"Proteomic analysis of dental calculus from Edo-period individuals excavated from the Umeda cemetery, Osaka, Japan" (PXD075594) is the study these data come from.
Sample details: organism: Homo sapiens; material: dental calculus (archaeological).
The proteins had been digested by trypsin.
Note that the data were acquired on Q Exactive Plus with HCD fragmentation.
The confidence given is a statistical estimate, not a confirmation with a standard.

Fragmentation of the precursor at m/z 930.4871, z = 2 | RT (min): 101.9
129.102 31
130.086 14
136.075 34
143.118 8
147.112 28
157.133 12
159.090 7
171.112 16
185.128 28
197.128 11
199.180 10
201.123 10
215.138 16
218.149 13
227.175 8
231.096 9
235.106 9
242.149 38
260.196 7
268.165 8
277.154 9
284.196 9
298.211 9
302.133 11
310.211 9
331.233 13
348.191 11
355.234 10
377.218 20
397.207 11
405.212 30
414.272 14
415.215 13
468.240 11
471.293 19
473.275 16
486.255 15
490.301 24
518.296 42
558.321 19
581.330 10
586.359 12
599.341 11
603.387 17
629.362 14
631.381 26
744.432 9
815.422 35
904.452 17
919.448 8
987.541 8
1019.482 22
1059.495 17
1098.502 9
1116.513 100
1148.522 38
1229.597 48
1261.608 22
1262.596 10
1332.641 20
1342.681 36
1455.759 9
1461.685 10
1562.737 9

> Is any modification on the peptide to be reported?
Negative.

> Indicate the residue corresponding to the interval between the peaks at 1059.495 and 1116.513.
The gap comes to 57.018. The residue that fits is glycine (G), residue mass 57.021.

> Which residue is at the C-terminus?
The residue is lysine (K).

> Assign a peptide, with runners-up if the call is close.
{"GLAYILIGEDGEASGPVAK": "very high, 99%"}

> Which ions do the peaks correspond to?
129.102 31 y1-H2O
130.086 14 y1-NH3
136.075 34 Y immonium
143.118 8 a2
147.112 28 y1
157.133 12 internal LA-CO
159.090 7 none
171.112 16 b2
185.128 28 internal LA
197.128 11 internal PV
199.180 10 internal IL-CO
201.123 10 y2-NH3
215.138 16 none
218.149 13 y2
227.175 8 internal IL
231.096 9 none
235.106 9 internal AY
242.149 38 b3
260.196 7 none
268.165 8 internal PVA
277.154 9 internal YI
284.196 9 internal LIG
298.211 9 none
302.133 11 none
310.211 9 none
331.233 13 none
348.191 11 internal LAY
355.234 10 none
377.218 20 a4
397.207 11 none
405.212 30 b4
414.272 14 y4
415.215 13 none
468.240 11 none
471.293 19 y5
473.275 16 none
486.255 15 none
490.301 24 a5
518.296 42 b5
558.321 19 y6
581.330 10 none
586.359 12 none
599.341 11 none
603.387 17 a6
629.362 14 y7
631.381 26 b6
744.432 9 none
815.422 35 y9
904.452 17 none
919.448 8 none
987.541 8 none
1019.482 22 none
1059.495 17 y11
1098.502 9 y12-H2O
1116.513 100 y12
1148.522 38 none
1229.597 48 y13
1261.608 22 none
1262.596 10 none
1332.641 20 none
1342.681 36 y14
1455.759 9 y15
1461.685 10 none
1562.737 9 none

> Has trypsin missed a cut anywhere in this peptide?
No missed cleavages.

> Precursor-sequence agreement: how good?
Against the calculated m/z of 930.4911, the error is -4.3 ppm.